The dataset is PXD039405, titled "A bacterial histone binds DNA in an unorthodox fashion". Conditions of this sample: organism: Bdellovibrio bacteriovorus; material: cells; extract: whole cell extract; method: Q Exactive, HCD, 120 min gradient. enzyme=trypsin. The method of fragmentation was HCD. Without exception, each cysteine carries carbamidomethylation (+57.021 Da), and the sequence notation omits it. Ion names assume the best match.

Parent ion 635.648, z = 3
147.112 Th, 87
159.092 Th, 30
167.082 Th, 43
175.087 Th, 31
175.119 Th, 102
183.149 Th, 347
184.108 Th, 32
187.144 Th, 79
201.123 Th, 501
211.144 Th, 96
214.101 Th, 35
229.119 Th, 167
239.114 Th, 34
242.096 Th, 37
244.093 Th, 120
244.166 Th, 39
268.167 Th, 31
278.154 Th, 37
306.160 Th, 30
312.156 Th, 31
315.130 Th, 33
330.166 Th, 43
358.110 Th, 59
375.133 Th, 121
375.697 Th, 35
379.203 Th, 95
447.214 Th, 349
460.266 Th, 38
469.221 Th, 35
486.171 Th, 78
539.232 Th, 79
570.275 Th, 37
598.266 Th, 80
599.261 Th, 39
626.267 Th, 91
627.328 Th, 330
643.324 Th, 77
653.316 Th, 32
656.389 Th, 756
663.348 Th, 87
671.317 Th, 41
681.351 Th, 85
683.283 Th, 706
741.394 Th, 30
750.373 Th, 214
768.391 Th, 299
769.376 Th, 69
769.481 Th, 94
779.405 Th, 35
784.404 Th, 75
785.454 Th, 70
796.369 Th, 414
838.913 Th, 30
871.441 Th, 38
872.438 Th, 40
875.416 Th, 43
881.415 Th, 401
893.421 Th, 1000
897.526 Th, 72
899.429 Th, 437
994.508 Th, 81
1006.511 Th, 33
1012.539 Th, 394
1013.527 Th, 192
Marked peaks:
* 147.112 = y1
* 278.154 = y2
* 379.203 = y3
* 539.232 = y4
* 626.267 = y5
* 683.283 = y6
* 796.369 = y7
* 893.421 = y8
* 447.214 = y8^2
* 1006.511 = y9
* 838.913 = y15^2
* 229.119 = b2
* 330.166 = b3
* 681.351 = b6
* 768.391 = b7
* 899.429 = b8
* 875.416 = y8-18
* 312.156 = b3-18
* 663.348 = b6-18
* 750.373 = b7-18
* 375.697 = b7-18^2
* 881.415 = b8-18
* 994.508 = b9-18
* 201.123 = a2
* 183.149 = internal-IP-28
* 211.144 = internal-IP
* 239.114 = internal-TH
* 268.167 = internal-PLG
* 469.221 = internal-HSMI
Ranked matches:
* DLTLTHSMIPLGSCTMK [0.50]
* DITLTHSMIPLGSCTMK [0.50]
Another precursor seems to contribute: QMDQLPVWVR/2 at m/z 636.33, with y1 175.119, b3 375.133, y3 460.266, y5 656.389, y7 897.526